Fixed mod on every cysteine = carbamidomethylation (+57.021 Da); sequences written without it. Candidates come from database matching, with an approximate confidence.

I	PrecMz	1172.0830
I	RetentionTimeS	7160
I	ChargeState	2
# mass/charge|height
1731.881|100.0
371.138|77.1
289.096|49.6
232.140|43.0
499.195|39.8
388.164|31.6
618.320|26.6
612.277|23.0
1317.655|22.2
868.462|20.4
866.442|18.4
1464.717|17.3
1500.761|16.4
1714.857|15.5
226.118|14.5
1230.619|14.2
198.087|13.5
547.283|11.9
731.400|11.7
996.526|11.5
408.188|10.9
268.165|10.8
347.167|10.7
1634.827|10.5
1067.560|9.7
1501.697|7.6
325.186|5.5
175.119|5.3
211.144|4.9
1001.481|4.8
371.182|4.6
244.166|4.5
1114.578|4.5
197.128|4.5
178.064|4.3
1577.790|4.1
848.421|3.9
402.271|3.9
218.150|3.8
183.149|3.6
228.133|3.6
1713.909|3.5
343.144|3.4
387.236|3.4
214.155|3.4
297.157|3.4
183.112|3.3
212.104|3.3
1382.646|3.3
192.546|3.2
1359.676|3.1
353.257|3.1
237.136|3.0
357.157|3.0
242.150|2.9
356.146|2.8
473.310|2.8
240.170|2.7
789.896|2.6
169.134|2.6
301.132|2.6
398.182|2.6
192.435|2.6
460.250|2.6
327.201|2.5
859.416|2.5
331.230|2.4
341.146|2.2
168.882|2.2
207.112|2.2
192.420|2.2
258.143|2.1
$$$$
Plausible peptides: {"(pyro)-QVCQLPGLFSYAQHIASIDGR": "99%"}
Elemental formula: C104H159N29O31S; Theoretical neutral mass: 2342.1478 Da; Precursor mass error: +1.6 ppm; Cleavages seen: 18 of 20; Residues the ladder does not order: Q1-C3
What each peak is: {"175.119": "y1+", "232.140": "y2+", "347.167": "y3+", "460.250": "y4+", "547.283": "y5+", "618.320": "y6+", "731.400": "y7+", "868.462": "y8+", "996.526": "y9+", "1067.560": "y10+", "1230.619": "y11+", "1317.655": "y12+", "1464.717": "y13+", "1577.790": "y14+", "1634.827": "y15+", "1731.881": "y16+", "866.442": "y16++", "371.138": "b3+", "499.195": "b4+", "612.277": "b5+", "1714.857": "y16-NH3+", "183.112": "a2+", "343.144": "a3+", "183.149": "int. LP-CO", "211.144": "int. LP", "214.155": "int. QL-CO", "242.150": "int. QL", "268.165": "int. LPG", "289.096": "int. CQ", "388.164": "int. VCQ"}

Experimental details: The sample was taken from Homo sapiens. Sample conditions: strain: UM-UC-3; material: cultured cells; genotype: empty vector control; health: urothelial carcinoma; medium: DMEM GlutaMAX with 10% fetal calf serum. The digesting enzyme was trypsin. Tandem mass spectra were obtained on Q Exactive by means of HCD fragmentation.